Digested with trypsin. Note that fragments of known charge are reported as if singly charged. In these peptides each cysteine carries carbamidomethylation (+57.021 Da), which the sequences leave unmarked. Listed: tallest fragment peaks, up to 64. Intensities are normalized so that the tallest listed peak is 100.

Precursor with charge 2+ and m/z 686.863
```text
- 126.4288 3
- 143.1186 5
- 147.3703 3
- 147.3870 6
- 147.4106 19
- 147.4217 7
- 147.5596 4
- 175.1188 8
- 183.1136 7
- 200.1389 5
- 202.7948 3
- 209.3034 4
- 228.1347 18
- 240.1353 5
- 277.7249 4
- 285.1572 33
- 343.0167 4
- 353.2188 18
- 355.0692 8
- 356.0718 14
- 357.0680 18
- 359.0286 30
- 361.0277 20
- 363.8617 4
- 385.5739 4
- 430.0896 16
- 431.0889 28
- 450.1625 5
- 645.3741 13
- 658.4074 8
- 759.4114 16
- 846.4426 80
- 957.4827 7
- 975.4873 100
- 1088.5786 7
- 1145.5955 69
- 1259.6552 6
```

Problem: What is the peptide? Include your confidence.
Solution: LNGLESNTQQLR
How sure: 0.99
Other possibilities: n/a

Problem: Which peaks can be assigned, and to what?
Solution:
y8	975.4873
y7	846.4426
y10	1145.5955
b3	285.1572
b2	228.1347
y6	759.4114
y5	645.3741
y1	175.1188
b9	957.4827
y9	1088.5786
y11	1259.6552
a2	200.1389

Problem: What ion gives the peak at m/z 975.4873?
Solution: The annotation at m/z 975.4873 is y8, which stands for the last 8 residues (ESNTQQLR), charge 1+.

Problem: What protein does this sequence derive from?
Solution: Bromodomain adjacent to zinc finger domain protein 1A (LOC113504729, A0A7E5WQD0, Trichoplusia ni), residues 767 to 778; it is shared, with other genes numbering 1.

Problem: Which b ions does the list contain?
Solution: b2, b3 and b9.